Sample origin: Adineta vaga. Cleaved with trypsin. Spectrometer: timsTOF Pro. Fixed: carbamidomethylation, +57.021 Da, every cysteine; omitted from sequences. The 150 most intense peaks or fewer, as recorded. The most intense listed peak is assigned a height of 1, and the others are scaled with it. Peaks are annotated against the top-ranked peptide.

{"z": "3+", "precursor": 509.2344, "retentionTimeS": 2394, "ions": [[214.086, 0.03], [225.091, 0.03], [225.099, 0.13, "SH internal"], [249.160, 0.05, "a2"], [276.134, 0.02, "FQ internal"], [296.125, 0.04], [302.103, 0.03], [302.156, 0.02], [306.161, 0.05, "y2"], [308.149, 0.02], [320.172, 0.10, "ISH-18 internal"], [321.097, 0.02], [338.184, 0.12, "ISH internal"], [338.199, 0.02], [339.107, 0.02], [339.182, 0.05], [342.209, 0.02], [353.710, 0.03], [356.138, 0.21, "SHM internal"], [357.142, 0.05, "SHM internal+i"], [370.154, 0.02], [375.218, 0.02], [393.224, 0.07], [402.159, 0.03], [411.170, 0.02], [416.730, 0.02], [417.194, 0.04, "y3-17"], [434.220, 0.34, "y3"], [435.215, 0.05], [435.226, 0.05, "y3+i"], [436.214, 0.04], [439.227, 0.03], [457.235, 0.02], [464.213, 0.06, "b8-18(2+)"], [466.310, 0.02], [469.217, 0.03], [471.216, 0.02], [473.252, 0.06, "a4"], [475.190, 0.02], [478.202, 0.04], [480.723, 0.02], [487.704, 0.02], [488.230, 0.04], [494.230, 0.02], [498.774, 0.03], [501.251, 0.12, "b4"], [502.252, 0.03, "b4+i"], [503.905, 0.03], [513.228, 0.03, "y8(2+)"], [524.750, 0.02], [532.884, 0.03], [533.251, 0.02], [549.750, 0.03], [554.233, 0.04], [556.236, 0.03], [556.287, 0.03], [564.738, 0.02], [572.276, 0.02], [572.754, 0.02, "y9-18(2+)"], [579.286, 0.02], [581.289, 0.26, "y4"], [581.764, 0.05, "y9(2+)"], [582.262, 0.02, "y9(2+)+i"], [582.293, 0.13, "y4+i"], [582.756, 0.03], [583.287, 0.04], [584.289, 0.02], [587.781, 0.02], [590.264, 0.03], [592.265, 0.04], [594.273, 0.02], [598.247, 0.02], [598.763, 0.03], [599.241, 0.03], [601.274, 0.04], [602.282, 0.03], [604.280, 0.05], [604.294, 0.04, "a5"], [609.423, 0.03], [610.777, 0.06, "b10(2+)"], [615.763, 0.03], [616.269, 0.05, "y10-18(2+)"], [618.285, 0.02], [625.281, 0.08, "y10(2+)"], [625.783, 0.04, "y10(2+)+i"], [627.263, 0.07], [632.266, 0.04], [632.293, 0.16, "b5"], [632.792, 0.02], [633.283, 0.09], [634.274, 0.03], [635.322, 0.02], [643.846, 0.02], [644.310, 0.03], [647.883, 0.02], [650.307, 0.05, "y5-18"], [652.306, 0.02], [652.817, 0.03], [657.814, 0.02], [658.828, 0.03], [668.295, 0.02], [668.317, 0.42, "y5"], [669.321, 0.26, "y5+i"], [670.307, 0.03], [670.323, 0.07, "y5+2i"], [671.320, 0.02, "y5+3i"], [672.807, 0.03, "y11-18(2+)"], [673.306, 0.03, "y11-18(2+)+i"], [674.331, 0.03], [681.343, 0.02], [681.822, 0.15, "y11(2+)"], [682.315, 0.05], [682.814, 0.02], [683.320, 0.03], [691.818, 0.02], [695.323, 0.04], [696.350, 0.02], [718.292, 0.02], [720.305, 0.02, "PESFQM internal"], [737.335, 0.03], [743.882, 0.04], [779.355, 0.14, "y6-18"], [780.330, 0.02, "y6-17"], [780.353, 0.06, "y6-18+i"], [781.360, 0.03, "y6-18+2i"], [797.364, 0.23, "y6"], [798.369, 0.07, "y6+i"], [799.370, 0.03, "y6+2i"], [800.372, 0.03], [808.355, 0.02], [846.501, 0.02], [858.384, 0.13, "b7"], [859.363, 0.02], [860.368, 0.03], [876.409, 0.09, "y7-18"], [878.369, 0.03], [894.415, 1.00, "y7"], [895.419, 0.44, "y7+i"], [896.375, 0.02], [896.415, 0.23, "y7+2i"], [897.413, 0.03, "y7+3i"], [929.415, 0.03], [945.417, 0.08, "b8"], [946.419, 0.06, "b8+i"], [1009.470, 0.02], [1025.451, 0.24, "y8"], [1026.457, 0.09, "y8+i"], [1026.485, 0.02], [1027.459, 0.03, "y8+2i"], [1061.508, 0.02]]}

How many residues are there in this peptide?
It has 12 residues.

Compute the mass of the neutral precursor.
The m/z less the proton mass (1.00728), all multiplied by 3, is 1524.681 Da.

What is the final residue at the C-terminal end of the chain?
Arginine, symbol R.

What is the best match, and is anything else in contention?
YISHMPESFQMR (0.99)

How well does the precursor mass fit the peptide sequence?
The m/z should be 509.2357 in theory, so the error is -2.6 ppm.

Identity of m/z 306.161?
That peak, m/z 306.161, is y2: the last 2 residues (MR), charge 1+.

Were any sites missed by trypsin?
It has none.

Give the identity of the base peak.
That peak, m/z 894.415, is y7: the last 7 residues (PESFQMR), charge 1+.